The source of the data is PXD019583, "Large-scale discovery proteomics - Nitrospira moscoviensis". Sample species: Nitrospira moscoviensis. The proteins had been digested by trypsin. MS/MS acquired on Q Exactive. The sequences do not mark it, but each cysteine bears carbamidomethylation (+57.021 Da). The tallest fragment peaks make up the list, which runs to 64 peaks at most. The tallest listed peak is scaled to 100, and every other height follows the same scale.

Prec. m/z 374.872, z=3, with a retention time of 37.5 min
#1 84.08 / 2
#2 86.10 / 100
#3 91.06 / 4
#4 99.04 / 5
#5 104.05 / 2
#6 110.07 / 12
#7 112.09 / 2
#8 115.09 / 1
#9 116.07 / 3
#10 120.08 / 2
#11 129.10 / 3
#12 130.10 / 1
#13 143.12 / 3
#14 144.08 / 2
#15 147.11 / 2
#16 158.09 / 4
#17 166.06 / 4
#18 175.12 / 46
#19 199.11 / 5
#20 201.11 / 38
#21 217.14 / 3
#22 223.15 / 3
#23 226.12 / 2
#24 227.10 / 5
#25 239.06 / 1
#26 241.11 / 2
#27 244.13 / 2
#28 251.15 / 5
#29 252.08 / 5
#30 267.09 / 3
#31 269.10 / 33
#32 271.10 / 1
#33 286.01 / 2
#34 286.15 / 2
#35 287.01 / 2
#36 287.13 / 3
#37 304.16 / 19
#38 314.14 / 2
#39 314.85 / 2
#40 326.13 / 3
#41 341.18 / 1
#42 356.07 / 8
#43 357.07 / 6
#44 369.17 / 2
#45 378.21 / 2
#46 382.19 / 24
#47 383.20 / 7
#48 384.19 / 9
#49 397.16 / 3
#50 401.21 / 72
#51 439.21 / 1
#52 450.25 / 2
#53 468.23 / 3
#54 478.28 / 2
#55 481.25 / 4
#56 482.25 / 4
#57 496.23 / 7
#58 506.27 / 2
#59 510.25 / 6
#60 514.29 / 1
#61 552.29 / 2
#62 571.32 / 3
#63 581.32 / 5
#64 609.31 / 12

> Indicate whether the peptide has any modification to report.
No reportable modification.

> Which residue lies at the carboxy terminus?
That is arginine (R).

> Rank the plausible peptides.
MHIVAGLPER [confident]

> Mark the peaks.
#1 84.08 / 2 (n/a)
#2 86.10 / 100 (imm(L/I))
#3 91.06 / 4 (n/a)
#4 99.04 / 5 (n/a)
#5 104.05 / 2 (imm(M))
#6 110.07 / 12 (imm(H))
#7 112.09 / 2 (imm(R-NH3))
#8 115.09 / 1 (n/a)
#9 116.07 / 3 (n/a)
#10 120.08 / 2 (n/a)
#11 129.10 / 3 (n/a)
#12 130.10 / 1 (n/a)
#13 143.12 / 3 (n/a)
#14 144.08 / 2 (n/a)
#15 147.11 / 2 (n/a)
#16 158.09 / 4 (y1-NH3)
#17 166.06 / 4 (n/a)
#18 175.12 / 46 (y1)
#19 199.11 / 5 (internal PE-CO)
#20 201.11 / 38 (y3²⁺)
#21 217.14 / 3 (n/a)
#22 223.15 / 3 (internal HI-CO)
#23 226.12 / 2 (n/a)
#24 227.10 / 5 (internal PE)
#25 239.06 / 1 (n/a)
#26 241.11 / 2 (a2)
#27 244.13 / 2 (n/a)
#28 251.15 / 5 (internal HI)
#29 252.08 / 5 (n/a)
#30 267.09 / 3 (n/a)
#31 269.10 / 33 (b2)
#32 271.10 / 1 (n/a)
#33 286.01 / 2 (n/a)
#34 286.15 / 2 (y2-H2O)
#35 287.01 / 2 (n/a)
#36 287.13 / 3 (y2-NH3)
#37 304.16 / 19 (y2)
#38 314.14 / 2 (n/a)
#39 314.85 / 2 (n/a)
#40 326.13 / 3 (n/a)
#41 341.18 / 1 (n/a)
#42 356.07 / 8 (n/a)
#43 357.07 / 6 (n/a)
#44 369.17 / 2 (n/a)
#45 378.21 / 2 (n/a)
#46 382.19 / 24 (b3)
#47 383.20 / 7 (n/a)
#48 384.19 / 9 (y3-NH3)
#49 397.16 / 3 (n/a)
#50 401.21 / 72 (y3)
#51 439.21 / 1 (n/a)
#52 450.25 / 2 (n/a)
#53 468.23 / 3 (n/a)
#54 478.28 / 2 (n/a)
#55 481.25 / 4 (b4)
#56 482.25 / 4 (n/a)
#57 496.23 / 7 (n/a)
#58 506.27 / 2 (n/a)
#59 510.25 / 6 (n/a)
#60 514.29 / 1 (y4)
#61 552.29 / 2 (b5)
#62 571.32 / 3 (y5)
#63 581.32 / 5 (a6)
#64 609.31 / 12 (b6)

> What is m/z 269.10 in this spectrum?
m/z 269.10 is assigned as b2, that is, the first 2 residues (MH), charge 1+.

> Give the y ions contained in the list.
y1, y2, y3, y4 and y5.

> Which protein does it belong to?
Putative N-carbamoyl-D-amino acid hydrolase (NITMOv2_3595, A0A0K2GHA1), residues 77 to 86.

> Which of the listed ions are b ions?
b2, b3, b4, b5 and b6.